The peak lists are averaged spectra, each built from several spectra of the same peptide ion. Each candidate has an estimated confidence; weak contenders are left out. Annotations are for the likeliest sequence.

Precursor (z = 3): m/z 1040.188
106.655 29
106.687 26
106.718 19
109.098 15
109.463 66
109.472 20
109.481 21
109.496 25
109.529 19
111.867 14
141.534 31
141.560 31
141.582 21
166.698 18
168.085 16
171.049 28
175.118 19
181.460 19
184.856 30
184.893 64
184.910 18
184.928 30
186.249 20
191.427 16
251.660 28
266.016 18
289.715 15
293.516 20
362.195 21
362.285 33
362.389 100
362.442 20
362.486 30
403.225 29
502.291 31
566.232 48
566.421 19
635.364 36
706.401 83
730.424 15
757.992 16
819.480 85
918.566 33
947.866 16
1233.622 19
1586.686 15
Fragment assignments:
ion	m/z
b5	819.480
b4	706.401
b3	635.364
b6	918.566
y4	502.291
y3	403.225
y4++	251.660
y22-H2O++	1233.622
y1	175.118
Assignment: [iTRAQ8plex]-TTQALVFGIYDEPM[Oxidation]TGGQC[Carbamidomethyl]NLVVER [90%]
Monoisotopic mass: 3117.5418 Da | Explained intensity: 27% | Protein: Profilin-2 (PRF2, Q42418) | Position in protein: 97-121

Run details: The specimen is from Arabidopsis thaliana. Peptides were fragmented with HCD.